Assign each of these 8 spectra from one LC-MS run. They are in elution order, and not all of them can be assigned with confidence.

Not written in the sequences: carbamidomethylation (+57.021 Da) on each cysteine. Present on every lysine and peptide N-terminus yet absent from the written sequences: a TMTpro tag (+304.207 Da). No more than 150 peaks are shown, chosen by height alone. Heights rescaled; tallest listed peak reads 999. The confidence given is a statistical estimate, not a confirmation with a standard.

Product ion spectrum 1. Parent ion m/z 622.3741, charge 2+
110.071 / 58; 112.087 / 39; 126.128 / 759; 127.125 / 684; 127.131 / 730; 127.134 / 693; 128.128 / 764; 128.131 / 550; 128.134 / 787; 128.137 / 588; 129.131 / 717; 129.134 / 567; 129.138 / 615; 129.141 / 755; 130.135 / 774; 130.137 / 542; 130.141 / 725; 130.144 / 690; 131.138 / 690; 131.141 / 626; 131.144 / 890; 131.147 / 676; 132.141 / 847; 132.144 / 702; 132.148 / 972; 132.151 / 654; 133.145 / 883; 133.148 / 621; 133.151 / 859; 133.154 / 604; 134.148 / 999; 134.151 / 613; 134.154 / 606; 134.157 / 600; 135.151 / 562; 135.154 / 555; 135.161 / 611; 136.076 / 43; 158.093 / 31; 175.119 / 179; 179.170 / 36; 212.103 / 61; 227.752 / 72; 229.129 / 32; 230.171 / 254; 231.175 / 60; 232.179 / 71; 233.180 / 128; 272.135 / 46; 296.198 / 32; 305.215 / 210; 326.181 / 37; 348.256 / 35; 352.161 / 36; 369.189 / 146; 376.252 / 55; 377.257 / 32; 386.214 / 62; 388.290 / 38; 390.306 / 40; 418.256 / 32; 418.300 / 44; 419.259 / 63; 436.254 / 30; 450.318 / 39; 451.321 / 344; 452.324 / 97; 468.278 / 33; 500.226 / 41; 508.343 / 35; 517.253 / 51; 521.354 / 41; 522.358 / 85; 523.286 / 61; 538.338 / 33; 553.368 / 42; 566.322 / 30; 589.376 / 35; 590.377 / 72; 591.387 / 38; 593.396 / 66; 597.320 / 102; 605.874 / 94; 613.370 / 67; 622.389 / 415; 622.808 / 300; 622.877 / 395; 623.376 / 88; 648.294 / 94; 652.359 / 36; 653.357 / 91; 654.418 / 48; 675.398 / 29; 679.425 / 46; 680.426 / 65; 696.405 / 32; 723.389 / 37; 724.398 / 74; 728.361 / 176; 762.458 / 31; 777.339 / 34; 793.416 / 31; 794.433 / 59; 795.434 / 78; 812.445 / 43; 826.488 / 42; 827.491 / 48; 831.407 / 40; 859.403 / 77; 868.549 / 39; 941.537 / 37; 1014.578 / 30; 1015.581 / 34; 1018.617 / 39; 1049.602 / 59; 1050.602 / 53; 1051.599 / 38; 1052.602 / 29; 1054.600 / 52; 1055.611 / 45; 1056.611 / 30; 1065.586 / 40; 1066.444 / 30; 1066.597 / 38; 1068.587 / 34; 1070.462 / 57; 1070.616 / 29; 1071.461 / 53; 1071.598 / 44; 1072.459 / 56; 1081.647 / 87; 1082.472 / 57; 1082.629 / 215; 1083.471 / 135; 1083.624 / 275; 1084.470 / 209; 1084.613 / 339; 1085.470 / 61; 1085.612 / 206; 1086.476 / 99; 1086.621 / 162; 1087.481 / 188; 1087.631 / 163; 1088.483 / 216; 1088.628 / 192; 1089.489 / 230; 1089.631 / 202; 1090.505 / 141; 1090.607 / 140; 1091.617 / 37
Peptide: no reliable match

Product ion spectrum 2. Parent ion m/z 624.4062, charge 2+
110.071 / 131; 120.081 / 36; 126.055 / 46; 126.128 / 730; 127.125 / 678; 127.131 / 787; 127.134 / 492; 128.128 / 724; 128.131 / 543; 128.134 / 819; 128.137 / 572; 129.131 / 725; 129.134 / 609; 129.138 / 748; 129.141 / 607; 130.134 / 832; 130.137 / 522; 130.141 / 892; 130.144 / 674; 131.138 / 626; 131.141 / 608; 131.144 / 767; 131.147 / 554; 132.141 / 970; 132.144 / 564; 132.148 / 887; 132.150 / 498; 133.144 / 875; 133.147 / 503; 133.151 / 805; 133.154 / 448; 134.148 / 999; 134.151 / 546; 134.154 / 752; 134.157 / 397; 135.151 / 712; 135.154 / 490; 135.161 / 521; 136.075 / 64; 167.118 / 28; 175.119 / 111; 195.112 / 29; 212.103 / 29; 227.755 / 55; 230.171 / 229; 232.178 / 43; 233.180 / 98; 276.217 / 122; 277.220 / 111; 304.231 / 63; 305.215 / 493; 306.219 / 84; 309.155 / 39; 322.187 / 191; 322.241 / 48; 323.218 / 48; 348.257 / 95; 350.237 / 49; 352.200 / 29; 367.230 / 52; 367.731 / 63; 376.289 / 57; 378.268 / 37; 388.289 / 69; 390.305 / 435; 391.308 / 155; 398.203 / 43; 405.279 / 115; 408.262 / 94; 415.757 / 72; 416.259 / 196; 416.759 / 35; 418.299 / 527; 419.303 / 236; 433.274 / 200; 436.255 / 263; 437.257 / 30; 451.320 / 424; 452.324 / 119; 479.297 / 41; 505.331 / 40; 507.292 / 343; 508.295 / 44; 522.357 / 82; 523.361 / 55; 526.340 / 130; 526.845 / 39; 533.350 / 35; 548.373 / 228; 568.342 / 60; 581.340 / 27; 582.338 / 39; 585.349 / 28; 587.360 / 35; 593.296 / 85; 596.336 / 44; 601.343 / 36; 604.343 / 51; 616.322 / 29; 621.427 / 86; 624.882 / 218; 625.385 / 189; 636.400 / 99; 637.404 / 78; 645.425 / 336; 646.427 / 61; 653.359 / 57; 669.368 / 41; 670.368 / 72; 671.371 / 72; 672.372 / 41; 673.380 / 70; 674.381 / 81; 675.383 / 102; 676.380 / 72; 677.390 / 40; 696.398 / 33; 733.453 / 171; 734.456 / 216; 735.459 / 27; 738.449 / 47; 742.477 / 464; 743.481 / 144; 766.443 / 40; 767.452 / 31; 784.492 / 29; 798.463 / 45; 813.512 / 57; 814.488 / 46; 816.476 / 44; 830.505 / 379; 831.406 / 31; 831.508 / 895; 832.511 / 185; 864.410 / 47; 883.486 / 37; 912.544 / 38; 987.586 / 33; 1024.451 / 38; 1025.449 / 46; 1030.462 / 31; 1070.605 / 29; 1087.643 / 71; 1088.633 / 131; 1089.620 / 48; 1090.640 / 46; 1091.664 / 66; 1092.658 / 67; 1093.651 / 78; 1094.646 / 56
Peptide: none found

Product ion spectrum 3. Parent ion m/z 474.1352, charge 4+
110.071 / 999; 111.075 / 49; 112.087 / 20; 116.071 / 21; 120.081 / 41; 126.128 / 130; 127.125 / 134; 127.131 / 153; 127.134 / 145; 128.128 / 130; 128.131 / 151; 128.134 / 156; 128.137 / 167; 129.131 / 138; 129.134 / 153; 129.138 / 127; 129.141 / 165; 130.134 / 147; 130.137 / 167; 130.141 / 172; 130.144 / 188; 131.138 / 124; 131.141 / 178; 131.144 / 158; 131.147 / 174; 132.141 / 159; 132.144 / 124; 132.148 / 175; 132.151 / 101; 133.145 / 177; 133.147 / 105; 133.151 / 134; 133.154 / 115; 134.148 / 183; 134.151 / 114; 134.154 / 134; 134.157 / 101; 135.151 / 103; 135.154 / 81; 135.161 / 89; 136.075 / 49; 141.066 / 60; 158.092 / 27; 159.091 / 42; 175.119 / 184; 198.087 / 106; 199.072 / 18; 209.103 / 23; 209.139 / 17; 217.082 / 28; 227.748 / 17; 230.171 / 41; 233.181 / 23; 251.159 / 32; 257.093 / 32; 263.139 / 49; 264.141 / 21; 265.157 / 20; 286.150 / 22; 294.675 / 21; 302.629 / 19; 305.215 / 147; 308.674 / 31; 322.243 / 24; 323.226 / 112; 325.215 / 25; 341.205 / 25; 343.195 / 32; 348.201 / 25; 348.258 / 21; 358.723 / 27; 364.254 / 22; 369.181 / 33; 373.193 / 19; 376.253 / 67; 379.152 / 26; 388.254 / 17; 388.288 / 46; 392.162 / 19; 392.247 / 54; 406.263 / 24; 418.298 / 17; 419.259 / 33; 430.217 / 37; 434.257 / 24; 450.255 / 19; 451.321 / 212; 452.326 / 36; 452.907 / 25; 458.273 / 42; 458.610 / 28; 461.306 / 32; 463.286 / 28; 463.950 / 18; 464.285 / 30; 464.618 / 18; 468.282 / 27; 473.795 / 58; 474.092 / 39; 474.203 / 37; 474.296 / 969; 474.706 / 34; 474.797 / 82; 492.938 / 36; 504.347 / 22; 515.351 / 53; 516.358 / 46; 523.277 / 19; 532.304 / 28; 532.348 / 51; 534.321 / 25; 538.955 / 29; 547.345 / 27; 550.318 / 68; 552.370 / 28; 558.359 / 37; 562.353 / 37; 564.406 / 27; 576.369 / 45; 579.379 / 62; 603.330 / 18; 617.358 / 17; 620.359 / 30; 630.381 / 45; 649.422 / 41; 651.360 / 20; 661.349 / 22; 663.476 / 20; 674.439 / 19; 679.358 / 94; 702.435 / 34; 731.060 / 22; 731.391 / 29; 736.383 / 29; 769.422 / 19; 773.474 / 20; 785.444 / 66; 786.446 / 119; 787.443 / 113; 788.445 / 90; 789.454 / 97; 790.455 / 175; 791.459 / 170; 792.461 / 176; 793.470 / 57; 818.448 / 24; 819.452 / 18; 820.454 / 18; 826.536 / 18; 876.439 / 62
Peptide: unassigned

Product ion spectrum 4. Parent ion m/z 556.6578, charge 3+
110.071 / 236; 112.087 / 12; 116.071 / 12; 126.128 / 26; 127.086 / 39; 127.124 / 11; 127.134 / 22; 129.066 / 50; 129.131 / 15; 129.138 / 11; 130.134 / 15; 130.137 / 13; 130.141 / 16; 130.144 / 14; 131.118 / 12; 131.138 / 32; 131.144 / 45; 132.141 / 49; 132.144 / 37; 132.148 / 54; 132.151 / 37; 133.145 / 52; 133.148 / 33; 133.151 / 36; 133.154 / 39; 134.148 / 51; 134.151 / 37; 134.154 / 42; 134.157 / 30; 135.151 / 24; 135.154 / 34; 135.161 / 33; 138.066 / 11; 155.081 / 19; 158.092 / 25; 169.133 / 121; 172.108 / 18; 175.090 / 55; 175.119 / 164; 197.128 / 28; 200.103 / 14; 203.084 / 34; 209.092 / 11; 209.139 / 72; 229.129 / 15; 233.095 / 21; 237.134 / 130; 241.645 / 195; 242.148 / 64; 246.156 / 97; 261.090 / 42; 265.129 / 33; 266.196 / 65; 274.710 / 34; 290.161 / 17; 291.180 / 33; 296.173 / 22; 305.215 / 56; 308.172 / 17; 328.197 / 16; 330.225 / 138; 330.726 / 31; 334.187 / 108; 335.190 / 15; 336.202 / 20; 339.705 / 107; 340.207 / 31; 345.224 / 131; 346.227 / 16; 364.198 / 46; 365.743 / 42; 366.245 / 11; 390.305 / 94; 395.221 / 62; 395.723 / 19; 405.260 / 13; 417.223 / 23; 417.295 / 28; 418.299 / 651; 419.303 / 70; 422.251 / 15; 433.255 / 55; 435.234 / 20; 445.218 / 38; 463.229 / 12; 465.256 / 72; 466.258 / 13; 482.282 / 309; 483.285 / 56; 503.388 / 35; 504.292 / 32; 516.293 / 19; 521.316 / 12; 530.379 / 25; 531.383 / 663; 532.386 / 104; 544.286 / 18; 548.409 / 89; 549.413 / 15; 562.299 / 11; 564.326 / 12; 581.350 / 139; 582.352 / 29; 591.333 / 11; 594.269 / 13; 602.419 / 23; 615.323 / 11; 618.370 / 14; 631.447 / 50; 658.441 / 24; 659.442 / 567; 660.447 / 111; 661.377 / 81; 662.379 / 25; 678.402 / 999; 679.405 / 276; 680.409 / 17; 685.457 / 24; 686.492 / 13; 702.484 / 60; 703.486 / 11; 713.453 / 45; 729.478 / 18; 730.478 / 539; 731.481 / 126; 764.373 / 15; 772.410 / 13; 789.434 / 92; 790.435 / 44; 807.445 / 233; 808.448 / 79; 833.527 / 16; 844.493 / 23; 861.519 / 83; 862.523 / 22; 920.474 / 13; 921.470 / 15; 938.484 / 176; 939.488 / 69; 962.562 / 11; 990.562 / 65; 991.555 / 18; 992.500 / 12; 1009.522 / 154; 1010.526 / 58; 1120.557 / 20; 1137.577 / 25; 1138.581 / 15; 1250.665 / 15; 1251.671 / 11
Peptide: LLQAMEPVHVAR
ID confidence: firm
Precursor error: +0.1 ppm
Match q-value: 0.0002
Taxon: Homo sapiens
Fragment matches:
y1	175.119
y2	246.156
y3	345.224
y4	482.282
y4^2+	241.645
y5	581.350
y5^2+	291.180
y6	678.402
y6^2+	339.705
y7	807.445
y8	938.484
y9	1009.522
y10	1137.577
y11	1250.665
b1	418.299
b2	531.383
b3	659.442
b4	730.478
b5	861.519
b6	990.562
y1-NH3	158.092
y2-NH3	229.129
y3-NH3	328.197
y4-NH3	465.256
y5-NH3	564.326
y6-NH3	661.377
y7-H2O	789.434
y7-H2O^2+	395.221
y8-H2O	920.474
y8-NH3	921.470
y9-NH3	992.500
y10-NH3	1120.557
b4-NH3	713.453
b5-NH3	844.493
a1	390.305
a2	503.388
a3	631.447
a4	702.484
a5	833.527
a6	962.562
PV-CO internal	169.133
QA-CO internal	172.108
AM-CO internal	175.090
PV internal	197.128
QA internal	200.103
AM internal	203.084
VH-CO internal	209.139
ME-CO internal	233.095
VH internal	237.134
LQ internal	242.148
ME internal	261.090
HVA internal	308.172
PVH internal	334.187
VHV internal	336.202
PVHV internal	433.255
EPVH internal	463.229
PVHVA internal	504.292
immonium H	110.071
immonium R-NH3	112.087
tag ion	305.215
tag reporter	126.128
tag reporter	127.124
tag reporter	127.134
tag reporter	129.131
tag reporter	129.138
tag reporter	130.134
tag reporter	130.137
tag reporter	130.141
tag reporter	130.144
tag reporter	131.138
tag reporter	131.144
tag reporter	132.141
tag reporter	132.144
tag reporter	132.148
tag reporter	132.151
tag reporter	133.145
tag reporter	133.148
tag reporter	133.151
tag reporter	133.154
tag reporter	134.148
tag reporter	134.151
tag reporter	134.154
tag reporter	134.157
tag reporter	135.151
tag reporter	135.154
tag reporter	135.161
PVH internal isotope	335.190
y6^2+ isotope	340.207
y3 isotope	346.227
y7-H2O^2+ isotope	395.723
b1 isotope	419.303
y4-NH3 isotope	466.258
y4 isotope	483.285
b2 isotope	532.386
y5 isotope	582.352
b3 isotope	660.447
y6-NH3 isotope	662.379
y6 isotope	679.405
y6 2nd isotope	680.409
a4 isotope	703.486
b4 isotope	731.481
y7-H2O isotope	790.435
y7 isotope	808.448
b5 isotope	862.523
y8 isotope	939.488
y9 isotope	1010.526
y10 isotope	1138.581
y11 isotope	1251.671

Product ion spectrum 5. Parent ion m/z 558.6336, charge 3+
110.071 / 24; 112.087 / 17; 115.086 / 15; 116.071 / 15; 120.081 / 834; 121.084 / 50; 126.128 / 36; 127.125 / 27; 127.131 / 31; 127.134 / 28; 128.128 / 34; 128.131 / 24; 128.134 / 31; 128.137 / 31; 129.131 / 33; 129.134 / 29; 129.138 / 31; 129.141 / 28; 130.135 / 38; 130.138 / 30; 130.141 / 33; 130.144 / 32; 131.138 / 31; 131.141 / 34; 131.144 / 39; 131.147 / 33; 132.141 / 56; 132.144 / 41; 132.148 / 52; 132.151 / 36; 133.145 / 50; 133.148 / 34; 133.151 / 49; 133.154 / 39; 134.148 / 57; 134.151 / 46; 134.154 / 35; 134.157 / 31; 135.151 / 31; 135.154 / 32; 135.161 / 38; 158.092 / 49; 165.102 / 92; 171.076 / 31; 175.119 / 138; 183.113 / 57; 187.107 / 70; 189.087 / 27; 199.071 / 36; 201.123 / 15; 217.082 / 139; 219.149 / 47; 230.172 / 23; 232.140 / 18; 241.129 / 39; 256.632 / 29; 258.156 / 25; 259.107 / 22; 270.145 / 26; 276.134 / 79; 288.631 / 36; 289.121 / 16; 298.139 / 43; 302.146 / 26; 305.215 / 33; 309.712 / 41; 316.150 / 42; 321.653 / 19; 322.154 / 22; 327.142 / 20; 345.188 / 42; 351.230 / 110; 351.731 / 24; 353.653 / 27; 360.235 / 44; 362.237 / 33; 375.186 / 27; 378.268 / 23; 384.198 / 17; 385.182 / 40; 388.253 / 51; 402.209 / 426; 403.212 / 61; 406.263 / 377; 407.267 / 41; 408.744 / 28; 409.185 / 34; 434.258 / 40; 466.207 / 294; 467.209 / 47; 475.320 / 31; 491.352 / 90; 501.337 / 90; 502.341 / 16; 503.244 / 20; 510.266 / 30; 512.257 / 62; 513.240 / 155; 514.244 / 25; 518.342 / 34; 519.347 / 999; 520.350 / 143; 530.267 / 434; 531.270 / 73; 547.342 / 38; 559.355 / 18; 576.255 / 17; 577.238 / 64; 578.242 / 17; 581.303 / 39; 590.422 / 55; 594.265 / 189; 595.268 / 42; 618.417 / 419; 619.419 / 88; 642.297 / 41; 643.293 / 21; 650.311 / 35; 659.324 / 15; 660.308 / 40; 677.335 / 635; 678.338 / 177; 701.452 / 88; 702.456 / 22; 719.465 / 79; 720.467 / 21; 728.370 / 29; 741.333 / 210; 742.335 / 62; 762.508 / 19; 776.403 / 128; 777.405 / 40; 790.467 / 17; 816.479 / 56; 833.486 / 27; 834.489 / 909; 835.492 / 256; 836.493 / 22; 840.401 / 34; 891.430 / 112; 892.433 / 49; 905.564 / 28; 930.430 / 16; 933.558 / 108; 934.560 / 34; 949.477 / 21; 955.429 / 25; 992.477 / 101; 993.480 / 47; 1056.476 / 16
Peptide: TIVTDVFQGSM(ox)R
ID confidence: firm
Precursor error: +0.6 ppm
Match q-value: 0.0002
Taxon: Homo sapiens
Fragment matches:
y1	175.119
y2	322.154
y3	409.185
y4	466.207
y5	594.265
y6	741.333
y7	840.401
y8	955.429
y9	1056.476
b1	406.263
b2	519.347
b3	618.417
b4	719.465
b5	834.489
b6	933.558
y1-NH3	158.092
y2-CH4SO	258.156
y3-CH4SO	345.188
y4-CH4SO	402.209
y5-CH4SO	530.267
y5-H2O	576.255
y5-NH3	577.238
y5-H2O^2+	288.631
y5-NH3^2+	289.121
y6-CH4SO	677.335
y7-CH4SO	776.403
y8-CH4SO	891.430
y9-CH4SO	992.477
b2-H2O	501.337
b4-H2O	701.452
b5-H2O	816.479
a1	378.268
a2	491.352
a3	590.422
a6	905.564
VT-H2O internal	183.113
TD-CO internal	189.087
TD-H2O internal	199.071
VT internal	201.123
TD internal	217.082
FQ internal	276.134
VTD-H2O internal	298.139
VTD internal	316.150
immonium R-NH3	112.087
immonium F	120.081
tag ion	305.215
tag reporter	126.128
tag reporter	127.125
tag reporter	127.131
tag reporter	127.134
tag reporter	128.128
tag reporter	128.131
tag reporter	128.134
tag reporter	128.137
tag reporter	129.131
tag reporter	129.134
tag reporter	129.138
tag reporter	129.141
tag reporter	130.135
tag reporter	130.138
tag reporter	130.141
tag reporter	130.144
tag reporter	131.138
tag reporter	131.141
tag reporter	131.144
tag reporter	131.147
tag reporter	132.141
tag reporter	132.144
tag reporter	132.148
tag reporter	132.151
tag reporter	133.145
tag reporter	133.148
tag reporter	133.151
tag reporter	133.154
tag reporter	134.148
tag reporter	134.151
tag reporter	134.154
tag reporter	134.157
tag reporter	135.151
tag reporter	135.154
tag reporter	135.161
immonium F isotope	121.084
y4-CH4SO isotope	403.212
b1 isotope	407.267
y4 isotope	467.209
b2-H2O isotope	502.341
b2 isotope	520.350
y5-CH4SO isotope	531.270
y5-NH3 isotope	578.242
y5 isotope	595.268
b3 isotope	619.419
y6-CH4SO isotope	678.338
b4-H2O isotope	702.456
b4 isotope	720.467
y6 isotope	742.335
y7-CH4SO isotope	777.405
b5 isotope	835.492
b5 2nd isotope	836.493
y8-CH4SO isotope	892.433
b6 isotope	934.560
y9-CH4SO isotope	993.480

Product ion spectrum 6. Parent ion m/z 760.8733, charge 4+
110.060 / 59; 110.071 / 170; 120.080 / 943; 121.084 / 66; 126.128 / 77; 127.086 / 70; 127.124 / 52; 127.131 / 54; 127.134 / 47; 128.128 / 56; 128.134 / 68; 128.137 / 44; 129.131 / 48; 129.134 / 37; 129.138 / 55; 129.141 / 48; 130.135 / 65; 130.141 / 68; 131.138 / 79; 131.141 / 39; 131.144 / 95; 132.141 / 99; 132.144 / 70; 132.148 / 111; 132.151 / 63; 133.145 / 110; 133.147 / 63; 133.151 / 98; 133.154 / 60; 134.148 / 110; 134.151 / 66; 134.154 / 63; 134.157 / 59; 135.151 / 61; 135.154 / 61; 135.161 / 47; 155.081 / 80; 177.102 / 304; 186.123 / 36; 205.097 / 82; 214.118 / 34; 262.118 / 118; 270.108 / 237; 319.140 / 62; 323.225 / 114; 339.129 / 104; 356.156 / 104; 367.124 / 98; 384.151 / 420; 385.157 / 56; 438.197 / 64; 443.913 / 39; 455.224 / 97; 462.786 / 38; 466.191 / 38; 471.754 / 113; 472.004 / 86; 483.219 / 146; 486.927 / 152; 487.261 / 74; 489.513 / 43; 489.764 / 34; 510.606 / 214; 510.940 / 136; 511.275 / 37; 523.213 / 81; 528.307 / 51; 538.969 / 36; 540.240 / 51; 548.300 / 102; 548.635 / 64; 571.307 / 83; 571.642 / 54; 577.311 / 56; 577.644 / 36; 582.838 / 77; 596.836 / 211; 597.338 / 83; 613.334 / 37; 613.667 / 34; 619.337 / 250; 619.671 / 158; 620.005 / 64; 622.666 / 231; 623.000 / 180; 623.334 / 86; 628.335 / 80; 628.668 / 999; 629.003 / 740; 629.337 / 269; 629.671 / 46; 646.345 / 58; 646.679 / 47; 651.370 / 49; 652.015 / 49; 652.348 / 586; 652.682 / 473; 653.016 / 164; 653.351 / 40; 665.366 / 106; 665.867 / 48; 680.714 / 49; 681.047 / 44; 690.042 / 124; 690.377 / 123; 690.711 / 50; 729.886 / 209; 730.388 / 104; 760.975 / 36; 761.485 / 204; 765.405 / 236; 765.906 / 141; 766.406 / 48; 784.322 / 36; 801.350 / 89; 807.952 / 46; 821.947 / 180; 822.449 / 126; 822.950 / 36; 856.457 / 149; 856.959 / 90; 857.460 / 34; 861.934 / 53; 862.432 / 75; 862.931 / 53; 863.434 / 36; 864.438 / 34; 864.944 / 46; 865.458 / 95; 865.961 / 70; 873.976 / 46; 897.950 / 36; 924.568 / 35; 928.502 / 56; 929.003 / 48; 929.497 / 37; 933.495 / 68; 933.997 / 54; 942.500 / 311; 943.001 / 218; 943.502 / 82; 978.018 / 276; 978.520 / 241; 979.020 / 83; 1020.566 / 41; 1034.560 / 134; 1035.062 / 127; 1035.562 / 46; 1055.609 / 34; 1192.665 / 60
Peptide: no confident match

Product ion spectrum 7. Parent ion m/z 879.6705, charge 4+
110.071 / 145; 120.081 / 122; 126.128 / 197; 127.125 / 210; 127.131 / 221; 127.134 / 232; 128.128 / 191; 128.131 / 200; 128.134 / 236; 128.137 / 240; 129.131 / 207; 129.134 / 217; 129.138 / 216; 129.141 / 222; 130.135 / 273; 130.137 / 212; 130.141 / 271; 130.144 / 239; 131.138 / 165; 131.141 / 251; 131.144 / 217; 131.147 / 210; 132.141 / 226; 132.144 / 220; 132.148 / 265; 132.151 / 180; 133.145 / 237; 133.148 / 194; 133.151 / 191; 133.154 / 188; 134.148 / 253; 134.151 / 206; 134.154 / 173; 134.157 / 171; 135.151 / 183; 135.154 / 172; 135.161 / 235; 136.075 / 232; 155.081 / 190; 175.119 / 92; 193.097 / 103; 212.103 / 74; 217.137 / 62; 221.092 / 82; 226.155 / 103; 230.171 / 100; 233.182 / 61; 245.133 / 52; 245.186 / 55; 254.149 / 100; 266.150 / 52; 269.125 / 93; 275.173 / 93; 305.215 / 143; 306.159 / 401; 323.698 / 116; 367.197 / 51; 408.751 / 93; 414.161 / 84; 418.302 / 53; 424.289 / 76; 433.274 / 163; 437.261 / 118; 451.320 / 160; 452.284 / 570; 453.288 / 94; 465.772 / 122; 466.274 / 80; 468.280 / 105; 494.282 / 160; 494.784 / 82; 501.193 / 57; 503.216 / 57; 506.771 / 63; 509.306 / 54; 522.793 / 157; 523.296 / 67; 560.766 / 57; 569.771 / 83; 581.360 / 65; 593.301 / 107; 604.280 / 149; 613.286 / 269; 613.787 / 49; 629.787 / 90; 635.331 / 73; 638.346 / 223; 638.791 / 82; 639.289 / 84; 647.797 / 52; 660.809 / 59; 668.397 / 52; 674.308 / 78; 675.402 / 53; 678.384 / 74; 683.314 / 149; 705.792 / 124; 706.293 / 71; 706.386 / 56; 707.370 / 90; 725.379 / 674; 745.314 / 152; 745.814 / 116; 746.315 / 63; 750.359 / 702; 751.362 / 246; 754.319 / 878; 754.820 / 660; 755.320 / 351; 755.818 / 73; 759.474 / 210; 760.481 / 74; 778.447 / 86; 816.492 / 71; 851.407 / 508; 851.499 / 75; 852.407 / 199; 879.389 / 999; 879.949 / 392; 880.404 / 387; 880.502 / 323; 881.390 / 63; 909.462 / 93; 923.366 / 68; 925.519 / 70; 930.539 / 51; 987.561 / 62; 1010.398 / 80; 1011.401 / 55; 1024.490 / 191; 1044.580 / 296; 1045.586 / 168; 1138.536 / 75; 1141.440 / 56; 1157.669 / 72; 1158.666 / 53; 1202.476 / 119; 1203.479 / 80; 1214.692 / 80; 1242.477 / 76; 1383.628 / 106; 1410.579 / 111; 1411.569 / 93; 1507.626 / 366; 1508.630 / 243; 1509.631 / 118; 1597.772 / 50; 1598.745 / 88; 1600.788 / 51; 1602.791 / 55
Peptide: FPPLGGGGGIGYEANPGVPPATM(ox)SGSMMGSDMR
ID confidence: speculative
Other possibilities: FPPLGGGGGIGYEANPGVPPATMSGSMM(ox)GSDMR (speculative); FPPLGGGGGIGYEANPGVPPATMSGSM(ox)MGSDMR (speculative)
The site of the modification is ambiguous.
Taxon: Homo sapiens
Fragment matches, taking the likeliest candidate:
y1	175.119
y2	306.159
y7^2+	414.161
b1	452.284
b4	759.474
b5	816.492
b7	930.539
b8	987.561
b9	1044.580
b10	1157.669
b11	1214.692
y11-CH4SO	1141.440
y14-CH4SO	1410.579
a1	424.289
immonium F	120.081
immonium Y	136.075
tag ion	305.215
tag reporter	126.128
tag reporter	127.125
tag reporter	127.131
tag reporter	127.134
tag reporter	128.128
tag reporter	128.131
tag reporter	128.134
tag reporter	128.137
tag reporter	129.131
tag reporter	129.134
tag reporter	129.138
tag reporter	129.141
tag reporter	130.135
tag reporter	130.137
tag reporter	130.141
tag reporter	130.144
tag reporter	131.138
tag reporter	131.141
tag reporter	131.144
tag reporter	131.147
tag reporter	132.141
tag reporter	132.144
tag reporter	132.148
tag reporter	132.151
tag reporter	133.145
tag reporter	133.148
tag reporter	133.151
tag reporter	133.154
tag reporter	134.148
tag reporter	134.151
tag reporter	134.154
tag reporter	134.157
tag reporter	135.151
tag reporter	135.154
tag reporter	135.161
b1 isotope	453.288
b4 isotope	760.481
b9 isotope	1045.586
b10 isotope	1158.666

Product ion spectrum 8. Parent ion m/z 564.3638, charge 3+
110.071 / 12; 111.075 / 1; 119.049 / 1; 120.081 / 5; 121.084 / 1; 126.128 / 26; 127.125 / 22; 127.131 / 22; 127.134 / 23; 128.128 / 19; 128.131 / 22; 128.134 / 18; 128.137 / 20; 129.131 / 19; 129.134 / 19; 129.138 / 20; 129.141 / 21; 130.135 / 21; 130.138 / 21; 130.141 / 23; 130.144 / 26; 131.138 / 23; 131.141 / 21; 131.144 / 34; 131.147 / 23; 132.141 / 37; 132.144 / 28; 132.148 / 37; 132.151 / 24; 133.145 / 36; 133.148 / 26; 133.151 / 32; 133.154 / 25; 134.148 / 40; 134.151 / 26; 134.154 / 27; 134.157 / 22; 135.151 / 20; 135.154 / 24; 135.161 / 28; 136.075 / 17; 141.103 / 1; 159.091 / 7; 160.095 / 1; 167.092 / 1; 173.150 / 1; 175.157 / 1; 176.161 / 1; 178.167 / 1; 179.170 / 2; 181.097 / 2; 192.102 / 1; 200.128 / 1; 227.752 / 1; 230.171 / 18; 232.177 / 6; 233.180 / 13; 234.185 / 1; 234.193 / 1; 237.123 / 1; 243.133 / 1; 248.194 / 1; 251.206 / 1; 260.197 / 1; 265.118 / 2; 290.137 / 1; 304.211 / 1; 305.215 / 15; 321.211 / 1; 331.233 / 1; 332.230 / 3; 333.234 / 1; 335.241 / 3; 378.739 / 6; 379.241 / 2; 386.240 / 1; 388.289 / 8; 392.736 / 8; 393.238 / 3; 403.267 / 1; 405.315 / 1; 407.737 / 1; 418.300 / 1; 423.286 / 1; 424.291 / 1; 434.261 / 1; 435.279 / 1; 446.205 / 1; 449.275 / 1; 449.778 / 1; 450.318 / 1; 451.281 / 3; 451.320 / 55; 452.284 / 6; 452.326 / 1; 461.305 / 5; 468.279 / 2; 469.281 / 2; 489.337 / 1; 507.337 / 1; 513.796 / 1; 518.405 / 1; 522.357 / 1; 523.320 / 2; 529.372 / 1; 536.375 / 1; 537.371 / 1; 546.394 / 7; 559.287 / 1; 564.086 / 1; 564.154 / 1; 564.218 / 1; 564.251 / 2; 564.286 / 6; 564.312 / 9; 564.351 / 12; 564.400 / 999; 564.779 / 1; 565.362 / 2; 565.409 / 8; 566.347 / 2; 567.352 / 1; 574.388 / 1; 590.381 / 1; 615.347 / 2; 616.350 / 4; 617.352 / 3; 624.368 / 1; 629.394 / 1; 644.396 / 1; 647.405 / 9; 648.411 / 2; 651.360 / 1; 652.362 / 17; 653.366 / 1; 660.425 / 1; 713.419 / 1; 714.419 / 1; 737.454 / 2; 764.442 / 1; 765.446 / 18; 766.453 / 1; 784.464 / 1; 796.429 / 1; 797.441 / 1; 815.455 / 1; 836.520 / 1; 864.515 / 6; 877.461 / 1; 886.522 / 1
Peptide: no peptide assigned

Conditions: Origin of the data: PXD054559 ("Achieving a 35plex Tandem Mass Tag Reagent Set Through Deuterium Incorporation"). organism=Homo sapiens. Conditions of this sample: material: cells. Enzyme: trypsin. Fragmentation used: HCD.